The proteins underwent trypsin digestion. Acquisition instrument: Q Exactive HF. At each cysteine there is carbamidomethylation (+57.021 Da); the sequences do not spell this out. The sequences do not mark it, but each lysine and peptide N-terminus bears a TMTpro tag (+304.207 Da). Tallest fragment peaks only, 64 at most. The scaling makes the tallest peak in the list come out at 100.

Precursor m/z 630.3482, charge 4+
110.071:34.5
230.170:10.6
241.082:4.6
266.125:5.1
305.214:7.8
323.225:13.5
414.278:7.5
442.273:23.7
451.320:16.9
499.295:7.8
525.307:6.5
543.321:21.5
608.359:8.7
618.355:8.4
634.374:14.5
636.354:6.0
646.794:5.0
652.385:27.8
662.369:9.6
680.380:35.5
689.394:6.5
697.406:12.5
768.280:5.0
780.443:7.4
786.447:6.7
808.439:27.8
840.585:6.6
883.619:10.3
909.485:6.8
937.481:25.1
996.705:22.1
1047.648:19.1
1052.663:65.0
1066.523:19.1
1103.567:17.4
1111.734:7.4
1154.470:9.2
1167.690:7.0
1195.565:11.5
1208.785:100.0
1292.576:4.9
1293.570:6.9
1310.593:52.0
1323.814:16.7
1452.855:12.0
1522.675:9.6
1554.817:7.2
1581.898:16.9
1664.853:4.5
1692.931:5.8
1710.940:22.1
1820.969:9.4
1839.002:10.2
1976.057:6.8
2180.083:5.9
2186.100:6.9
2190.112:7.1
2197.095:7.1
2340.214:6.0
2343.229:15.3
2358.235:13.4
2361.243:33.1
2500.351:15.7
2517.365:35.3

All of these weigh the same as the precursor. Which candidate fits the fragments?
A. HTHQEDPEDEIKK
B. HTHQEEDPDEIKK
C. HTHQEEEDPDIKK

Answer: C

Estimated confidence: 99%
What each peak is:
H immonium: 110.071
internal HQ: 266.125
tag ion: 305.214
a1+: 414.278
b1+: 442.273
y1+: 451.320
b2-H2O+: 525.307
b2+: 543.321
b8-H2O++: 646.794
a3+: 652.385
b3-H2O+: 662.369
b3+: 680.380
a4+: 780.443
b4+: 808.439
y2+: 883.619
a5+: 909.485
b5+: 937.481
y3+: 996.705
b6+: 1066.523
y4+: 1111.734
b7+: 1195.565
y5+: 1208.785
b8-H2O+: 1292.576
b8-NH3+: 1293.570
b8+: 1310.593
y6+: 1323.814
y7+: 1452.855
b10+: 1522.675
y8+: 1581.898
y9-H2O+: 1692.931
y9+: 1710.940
y10+: 1839.002
y11+: 1976.057